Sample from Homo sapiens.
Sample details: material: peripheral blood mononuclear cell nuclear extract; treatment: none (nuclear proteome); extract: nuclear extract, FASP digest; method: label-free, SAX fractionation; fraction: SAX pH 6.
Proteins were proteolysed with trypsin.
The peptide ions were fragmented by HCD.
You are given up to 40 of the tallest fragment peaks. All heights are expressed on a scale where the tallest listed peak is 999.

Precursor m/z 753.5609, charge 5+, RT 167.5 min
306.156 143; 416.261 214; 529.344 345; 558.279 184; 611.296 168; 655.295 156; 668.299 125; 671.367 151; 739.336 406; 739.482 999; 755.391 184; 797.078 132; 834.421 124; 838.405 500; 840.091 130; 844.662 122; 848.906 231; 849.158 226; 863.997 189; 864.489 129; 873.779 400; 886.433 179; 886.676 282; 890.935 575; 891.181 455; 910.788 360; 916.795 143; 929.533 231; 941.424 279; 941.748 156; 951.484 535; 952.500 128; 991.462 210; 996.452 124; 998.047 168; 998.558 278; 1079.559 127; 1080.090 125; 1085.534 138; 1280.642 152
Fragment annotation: 306.156 is internal PAH | 416.261 is y_3 | 529.344 is y_4 | 739.482 is y_6 | 797.078 is y_20³⁺ | 840.091 is y_21³⁺ | 863.997 is y_15²⁺ | 873.779 is y_22³⁺ | 929.533 is y_16²⁺ | 998.047 is y_17²⁺ | 1085.534 is y_28³⁺
Match: GM[+15.9949]PAHFSDSAQTEAC[+57.0215]YHMLSRPQPPPDPLLLQR
P(correct): 0.85
Other possibilities: GMPAHFSDSAQTEAC[+57.0215]YHM[+15.9949]LSRPQPPPDPLLLQR (confidence 0.05)
These differ only in where the modification sits.
Chemical formula: C163H251N47O50S3 | Calculated mass: 3762.7705 Da | Mass error: -0.6 ppm | Backbone bonds with an ion: 10 of 32 | Protein: Fermitin family homolog 3 (FERMT3, Q86UX7) | Protein positions: 180-212 | Observed mass: 3762.768 Da